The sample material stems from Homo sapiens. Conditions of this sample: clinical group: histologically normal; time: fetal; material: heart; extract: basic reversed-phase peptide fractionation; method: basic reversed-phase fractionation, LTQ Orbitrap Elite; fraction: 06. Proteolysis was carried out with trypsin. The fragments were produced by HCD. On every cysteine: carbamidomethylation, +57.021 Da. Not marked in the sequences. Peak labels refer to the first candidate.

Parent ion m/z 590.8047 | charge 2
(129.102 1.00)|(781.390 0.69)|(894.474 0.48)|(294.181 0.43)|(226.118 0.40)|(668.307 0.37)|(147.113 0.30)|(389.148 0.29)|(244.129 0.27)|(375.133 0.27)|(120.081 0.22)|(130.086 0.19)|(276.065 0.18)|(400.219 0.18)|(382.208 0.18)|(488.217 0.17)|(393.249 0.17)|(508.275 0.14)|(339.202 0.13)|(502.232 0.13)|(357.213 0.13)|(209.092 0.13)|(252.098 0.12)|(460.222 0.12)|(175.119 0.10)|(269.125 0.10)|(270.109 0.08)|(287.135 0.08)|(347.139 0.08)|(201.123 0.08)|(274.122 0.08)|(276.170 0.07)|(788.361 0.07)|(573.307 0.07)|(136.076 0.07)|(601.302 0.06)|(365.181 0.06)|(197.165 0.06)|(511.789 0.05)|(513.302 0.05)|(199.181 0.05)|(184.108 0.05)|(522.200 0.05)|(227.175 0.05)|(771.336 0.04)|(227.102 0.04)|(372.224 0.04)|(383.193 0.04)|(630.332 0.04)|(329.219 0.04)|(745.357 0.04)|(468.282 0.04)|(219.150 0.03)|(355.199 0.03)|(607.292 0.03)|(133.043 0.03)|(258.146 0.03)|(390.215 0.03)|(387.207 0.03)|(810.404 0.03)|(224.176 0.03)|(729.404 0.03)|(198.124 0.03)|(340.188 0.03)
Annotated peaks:
y1 +K: 147.113
y2 +F: 294.181
y3 +V: 393.249
y4 +D: 508.275
y5 +C: 668.307
y6 +L: 781.390
y7 +L: 894.474
y8 2+ +K: 511.789
b2 +(carb)-DK: 287.135
b3 +L: 400.219
b4 +L: 513.302
b6 +CD: 788.361
y1-H2O: 129.102
y1-NH3: 130.086
y2-H2O: 276.170
b2-H2O: 269.125
b2-NH3: 270.109
b3-H2O: 382.208
b3-NH3: 383.193
b6-NH3: 771.336
a3: 372.224
int LL-CO: 199.181
int LL: 227.175
int LC: 274.122
int CD: 276.065
int CDV: 375.133
int LLC: 387.207
int LCD: 389.148
int LCDV: 488.217
int LLCD: 502.232
int CDVF: 522.200
immonium F: 120.081
immonium C(cam): 133.043
Top candidate: (carb)-DKLLCDVFK (0.99)
Modifications: carbamylation on the N-terminus | Calculated mass: 1179.5958 Da | Error: -0.8 ppm | Cleavages seen: 8 of 8 | Taxon: Homo sapiens | Residues whose order the peaks leave open: none